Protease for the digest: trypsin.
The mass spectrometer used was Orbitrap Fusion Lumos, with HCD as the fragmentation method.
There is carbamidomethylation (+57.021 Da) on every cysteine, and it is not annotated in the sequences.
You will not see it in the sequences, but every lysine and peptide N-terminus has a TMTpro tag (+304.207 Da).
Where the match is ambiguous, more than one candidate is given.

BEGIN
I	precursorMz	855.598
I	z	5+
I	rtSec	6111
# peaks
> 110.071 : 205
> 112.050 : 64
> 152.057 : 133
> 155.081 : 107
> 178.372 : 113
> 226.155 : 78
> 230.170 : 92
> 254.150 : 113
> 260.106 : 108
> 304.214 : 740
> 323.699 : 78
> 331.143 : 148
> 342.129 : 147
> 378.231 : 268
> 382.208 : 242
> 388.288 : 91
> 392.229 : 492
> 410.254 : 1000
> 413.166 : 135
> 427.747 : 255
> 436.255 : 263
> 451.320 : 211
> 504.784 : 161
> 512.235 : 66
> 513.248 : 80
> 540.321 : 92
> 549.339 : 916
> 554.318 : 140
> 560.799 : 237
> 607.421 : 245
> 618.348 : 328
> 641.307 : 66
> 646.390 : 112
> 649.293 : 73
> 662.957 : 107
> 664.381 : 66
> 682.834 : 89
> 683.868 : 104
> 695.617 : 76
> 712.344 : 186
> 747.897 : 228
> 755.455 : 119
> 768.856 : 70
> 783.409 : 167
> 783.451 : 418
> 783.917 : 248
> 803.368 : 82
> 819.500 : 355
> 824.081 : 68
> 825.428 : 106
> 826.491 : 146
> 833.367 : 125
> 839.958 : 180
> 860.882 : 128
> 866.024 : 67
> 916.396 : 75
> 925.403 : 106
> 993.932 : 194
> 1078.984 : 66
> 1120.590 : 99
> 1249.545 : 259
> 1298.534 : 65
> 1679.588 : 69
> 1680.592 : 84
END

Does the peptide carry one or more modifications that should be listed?
Yes, as follows: phosphorylation on S22.

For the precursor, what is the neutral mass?
(m/z − 1.00728) × 5 = 4272.954 Da.

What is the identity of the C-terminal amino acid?
It is arginine (R).

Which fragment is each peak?
imm H 110.07 | internal PG 155.08 | internal PGV 254.15 | internal QM 260.11 | y2++ 304.21 | internal MQA 331.14 | internal PED 342.13 | internal PGVQ 382.21 | b4++ 392.23 | y4++ 410.25 | internal PEDA 413.17 | b5++ 427.75 | b1+ 436.26 | b7++ 504.78 | internal PEDAV 512.24 | internal PGVQM 513.25 | b2+ 549.34 | b8++ 554.32 | y7++ 560.80 | y2+ 607.42 | b9++ 618.35 | internal PGVQMQ 641.31 | b3+ 646.39 | internal PEDAVH 649.29 | y9++ 682.83 | b10++ 683.87 | y15+++ 695.62 | b11++ 747.90 | a4+ 755.46 | y11++ 768.86 | b12++ 783.41 | b4+ 783.45 | b12++ iso1 783.92 | y12-H3PO4++ 803.37 | y4+ 819.50 | b13++ 839.96 | y13-H3PO4++ 860.88 | y20+++ 866.02 | y14-H3PO4++ 925.40 | y15-H3PO4++ 993.93 | y17-H3PO4++ 1078.98 | y7+ 1120.59 | y20-H3PO4++ 1249.55 | y20++ 1298.53

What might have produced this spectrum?
MLPHAPGVQMQAIPEDAVHEDS(ph)GDEDGEDPDKR
Certainty: very strong